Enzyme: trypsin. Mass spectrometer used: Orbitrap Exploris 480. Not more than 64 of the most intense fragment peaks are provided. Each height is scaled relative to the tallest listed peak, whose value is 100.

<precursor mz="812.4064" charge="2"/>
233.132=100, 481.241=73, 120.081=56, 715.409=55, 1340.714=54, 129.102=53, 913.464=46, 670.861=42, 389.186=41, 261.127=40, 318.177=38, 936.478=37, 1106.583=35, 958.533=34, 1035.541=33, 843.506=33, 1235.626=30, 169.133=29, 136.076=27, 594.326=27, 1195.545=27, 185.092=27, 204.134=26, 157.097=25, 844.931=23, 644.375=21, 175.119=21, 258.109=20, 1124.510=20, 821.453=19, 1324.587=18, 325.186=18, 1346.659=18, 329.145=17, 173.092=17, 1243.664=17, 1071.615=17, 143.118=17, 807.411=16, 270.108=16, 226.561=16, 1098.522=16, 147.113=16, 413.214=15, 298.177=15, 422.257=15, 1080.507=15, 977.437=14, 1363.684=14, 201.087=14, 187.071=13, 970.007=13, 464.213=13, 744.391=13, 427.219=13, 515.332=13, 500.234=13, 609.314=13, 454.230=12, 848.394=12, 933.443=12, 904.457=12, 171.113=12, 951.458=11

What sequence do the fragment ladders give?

With m/z 812.4064 and charge 2+, the precursor has a neutral mass of 1622.798 Da.

For the y series, read from the C-terminus and start from water plus a proton (19.018):
y1 147.113: +128.095 = K
y2 204.134: +57.021 = G
y3 318.177: +114.043 = N
y4 481.241: +163.064 = Y
y5 594.326: +113.085 = L/I
y7 821.453: +227.127 = maybe A + R, or L/I + N, or Q + V; order not shown
y8 936.478: +115.025 = D
y9 1035.541: +99.063 = V
y10 1106.583: +71.042 = A
y11 1235.626: +129.043 = E
y12 1363.684: +128.058 = Q
From: last y ion; to: whole peptide (MH+); difference: 260.12 = maybe L/I + M(+15.99), or P + Y; order not shown

b ions in order from the N-terminus, measured from a proton (1.007):
b2 261.127: +260.120 = maybe L/I + M(+15.99), or P + Y; order not shown
b3 389.186: +128.059 = Q

These steps get as far as (260.120 Da)QEAVD(227.127 Da)LYNGK, leaving the gaps open. Read L as L or I.

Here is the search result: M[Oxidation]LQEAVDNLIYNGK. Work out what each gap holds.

M[Oxidation]L accounts for the 260.120 gap (calc. 260.119).
NL accounts for the 227.127 gap (calc. 227.127).
The peptide's calculated mass is 1622.797 Da.

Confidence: 99%
Labelled peaks: 129.102 y1-H2O | 136.076 Imm-Y | 147.113 y1 | 204.134 y2 | 233.132 a2 | 261.127 b2 | 318.177 y3 | 325.186 b3-CH4SO | 329.145 int. QEA | 389.186 b3 | 454.230 b4-CH4SO | 464.213 y4-NH3 | 481.241 y4 | 594.326 y5 | 609.314 y11-H2O++ | 821.453 y7 | 936.478 y8 | 1035.541 y9 | 1106.583 y10 | 1235.626 y11 | 1346.659 y12-NH3 | 1363.684 y12